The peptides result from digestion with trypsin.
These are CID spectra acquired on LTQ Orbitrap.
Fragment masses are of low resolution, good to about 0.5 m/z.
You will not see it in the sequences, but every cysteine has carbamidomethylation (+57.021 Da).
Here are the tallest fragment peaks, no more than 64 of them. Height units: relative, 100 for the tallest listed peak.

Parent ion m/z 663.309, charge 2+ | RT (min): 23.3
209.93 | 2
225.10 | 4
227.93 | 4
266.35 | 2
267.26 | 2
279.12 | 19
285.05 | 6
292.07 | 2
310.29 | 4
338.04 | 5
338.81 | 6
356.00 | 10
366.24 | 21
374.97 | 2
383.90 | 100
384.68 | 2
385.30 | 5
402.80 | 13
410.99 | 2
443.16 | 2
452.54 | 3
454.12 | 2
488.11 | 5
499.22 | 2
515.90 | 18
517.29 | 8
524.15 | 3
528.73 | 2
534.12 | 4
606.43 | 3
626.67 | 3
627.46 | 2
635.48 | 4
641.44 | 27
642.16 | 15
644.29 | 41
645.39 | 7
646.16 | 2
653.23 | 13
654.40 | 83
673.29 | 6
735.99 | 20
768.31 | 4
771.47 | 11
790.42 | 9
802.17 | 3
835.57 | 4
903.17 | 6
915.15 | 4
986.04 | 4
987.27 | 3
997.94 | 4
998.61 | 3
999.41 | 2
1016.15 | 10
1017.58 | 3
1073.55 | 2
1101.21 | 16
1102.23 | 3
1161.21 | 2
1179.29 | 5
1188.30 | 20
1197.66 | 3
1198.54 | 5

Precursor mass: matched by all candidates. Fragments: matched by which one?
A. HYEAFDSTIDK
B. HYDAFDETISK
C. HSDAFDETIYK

HSDAFDETIYK, option C. The counts of b and y ions that match are 3 for A, 3 for B and 17 for C.

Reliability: 0.99
Assigned peaks: 654.40 parent-H2O^2, 1188.30 y10, 1101.21 y9, 653.23 y5, 1016.15 b9, 903.17 b8, 1179.29 b10, 915.15 y7, 768.31 y6, 225.10 b2, 802.17 b7, 524.15 y4, 1102.23 y9 M+1, 1161.21 b10-H2O, 292.07 y2-H2O, 410.99 b4